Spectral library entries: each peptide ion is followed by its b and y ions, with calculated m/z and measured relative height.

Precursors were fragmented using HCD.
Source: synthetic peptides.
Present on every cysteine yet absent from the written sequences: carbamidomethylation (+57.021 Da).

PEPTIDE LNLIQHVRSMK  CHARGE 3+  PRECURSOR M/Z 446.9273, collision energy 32
    147.113 <35> (y1)
    228.134 <100> (b2)
    278.153 <3> (y2)
    341.218 <20> (b3)
    365.185 <17> (y3)
    379.211 <36> (y6 2+)
    443.240 <33> (y7 2+)
    499.782 <58> (y8 2+)
    521.286 <28> (y4)
    556.324 <57> (y9 2+)
    613.345 <64> (y10 2+)
    620.355 <41> (y5)
    757.414 <78> (y6)
    885.472 <67> (y7)
    998.556 <17> (y8)

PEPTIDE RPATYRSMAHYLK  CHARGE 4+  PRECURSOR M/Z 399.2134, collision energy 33
    147.113 <52> (y1)
    212.134 <1> (y3 2+)
    254.161 <11> (b2)
    260.197 <22> (y2)
    280.663 <11> (y4 2+)
    316.182 <2> (y5 2+)
    325.198 <14> (b3)
    373.209 <12> (b6 2+)
    381.702 <1> (y6 2+)
    390.203 <1> (y9 3+)
    391.198 <9> (b10 3+)
    416.725 <20> (b7 2+)
    423.260 <20> (y3)
    426.246 <6> (b4)
    445.552 <2> (b11 3+)
    479.915 <3> (y12 3+)
    482.245 <30> (b8 2+)
    483.247 <5> (b12 3+)
    517.764 <100> (b9 2+)
    560.319 <6> (y4)
    584.800 <2> (y9 2+)
    586.293 <91> (b10 2+)
    589.309 <3> (b5)
    631.356 <3> (y5)
    635.324 <2> (y10 2+)
    667.825 <6> (b11 2+)
    670.843 <3> (y11 2+)
    719.369 <2> (y12 2+)
    849.429 <2> (y7)
    1034.520 <2> (b9)

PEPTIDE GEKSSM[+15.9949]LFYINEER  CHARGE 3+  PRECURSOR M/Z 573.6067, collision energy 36
    175.119 <21> (y1)
    187.071 <5> (b2)
    304.162 <33> (y2)
    315.166 <2> (b3)
    318.637 <6> (b6 2+)
    402.198 <2> (b4)
    433.204 <10> (y3)
    489.230 <5> (b5)
    547.247 <68> (y4)
    636.266 <33> (b6)
    660.331 <75> (y5)
    749.350 <29> (b7)
    823.394 <100> (y6)
    896.418 <9> (b8)
    970.463 <22> (y7)
    1059.482 <4> (b9)
    1083.547 <1> (y8)

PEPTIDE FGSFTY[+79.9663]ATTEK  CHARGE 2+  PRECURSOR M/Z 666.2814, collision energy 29
    147.113 <14> (y1)
    205.097 <43> (b2)
    276.155 <6> (y2)
    292.129 <35> (b3)
    377.203 <10> (y3)
    447.186 <11> (y7 2+)
    478.251 <13> (y4)
    520.720 <23> (y8 2+)
    549.288 <20> (y5)
    564.236 <6> (y9 2+)
    792.318 <45> (y6)
    893.365 <100> (y7)
    1040.434 <40> (y8)
    1127.466 <26> (y9)
    1184.487 <34> (y10)

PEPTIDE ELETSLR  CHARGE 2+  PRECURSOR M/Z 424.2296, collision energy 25
    175.119 <22> (y1)
    238.645 <2> (y4 2+)
    243.134 <14> (b2)
    288.203 <18> (y2)
    303.166 <4> (y5 2+)
    359.708 <3> (y6 2+)
    375.235 <57> (y3)
    476.283 <100> (y4)
    605.325 <89> (y5)
    718.409 <4> (y6)

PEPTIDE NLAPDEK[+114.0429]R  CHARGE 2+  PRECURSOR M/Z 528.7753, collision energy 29
    175.119 <2> (y1)
    228.134 <56> (b2)
    299.171 <27> (b3)
    379.693 <19> (y5 2+)
    415.212 <8> (y6 2+)
    417.257 <3> (y2)
    546.299 <6> (y3)
    661.326 <2> (y4)
    758.379 <100> (y5)
    829.416 <21> (y6)

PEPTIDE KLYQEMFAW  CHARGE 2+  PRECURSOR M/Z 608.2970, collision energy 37
    205.097 <100> (y1)
    242.186 <5> (b2)
    276.134 <30> (y2)
    405.250 <3> (b3)
    533.308 <4> (b4)
    662.351 <22> (b5)
    793.391 <22> (b6)
    940.460 <9> (b7)
    1011.497 <5> (b8)

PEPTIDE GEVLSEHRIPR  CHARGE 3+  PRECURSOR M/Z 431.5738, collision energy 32
    175.119 <13> (y1)
    187.071 <29> (b2)
    272.172 <7> (y2)
    286.140 <5> (b3)
    339.712 <28> (y5 2+)
    385.256 <4> (y3)
    404.233 <4> (y6 2+)
    447.749 <62> (y7 2+)
    504.291 <100> (y8 2+)
    553.825 <83> (y9 2+)

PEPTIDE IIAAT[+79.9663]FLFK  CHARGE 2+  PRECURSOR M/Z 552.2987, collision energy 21
    147.113 <2> (y1)
    227.175 <41> (b2)
    294.181 <3> (y2)
    298.213 <5> (b3)
    369.250 <1> (b4)
    439.215 <3> (y7 2+)
    495.757 <7> (y8 2+)
    554.334 <2> (y4)
    735.348 <2> (y5)
    806.385 <7> (y6)
    877.422 <100> (y7)
    990.506 <8> (y8)